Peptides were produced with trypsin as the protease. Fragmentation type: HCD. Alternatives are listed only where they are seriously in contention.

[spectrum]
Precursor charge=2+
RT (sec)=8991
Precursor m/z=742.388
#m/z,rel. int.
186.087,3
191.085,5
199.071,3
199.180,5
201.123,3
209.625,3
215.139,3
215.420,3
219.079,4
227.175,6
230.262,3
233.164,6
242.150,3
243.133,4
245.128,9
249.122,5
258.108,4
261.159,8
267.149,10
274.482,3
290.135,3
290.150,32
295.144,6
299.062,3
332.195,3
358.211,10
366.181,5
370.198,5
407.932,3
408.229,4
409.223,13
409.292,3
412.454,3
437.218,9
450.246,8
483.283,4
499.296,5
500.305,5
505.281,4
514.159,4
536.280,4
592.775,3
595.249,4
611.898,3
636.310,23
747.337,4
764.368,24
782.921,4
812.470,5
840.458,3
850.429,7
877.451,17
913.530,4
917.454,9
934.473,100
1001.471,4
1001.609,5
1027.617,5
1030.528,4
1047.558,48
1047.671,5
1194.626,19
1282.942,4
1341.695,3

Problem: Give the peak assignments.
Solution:
y3: 450.246
y5: 636.310
y6: 764.368
y7: 877.451
y8: 934.473
y9: 1047.558
y10: 1194.626
y11: 1341.695
b3: 290.150
b4: 437.218
y6-17: 747.337
y8-17: 917.454
y9-17: 1030.528
a4: 409.223
internal QG: 186.087
internal FL-28: 233.164
internal LQ: 242.150
internal EQ: 258.108
internal FL: 261.159
internal FF-28: 267.149
internal FF: 295.144
internal AFF: 366.181
internal FFL: 408.229

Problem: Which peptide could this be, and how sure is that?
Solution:
* AAFFLGLQGEQFR [99%]

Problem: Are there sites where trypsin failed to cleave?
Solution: No missed cleavages.

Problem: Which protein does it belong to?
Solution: Succinate--CoA ligase [ADP-forming] subunit beta (sucC, Q8KFE7), residues 167 to 179.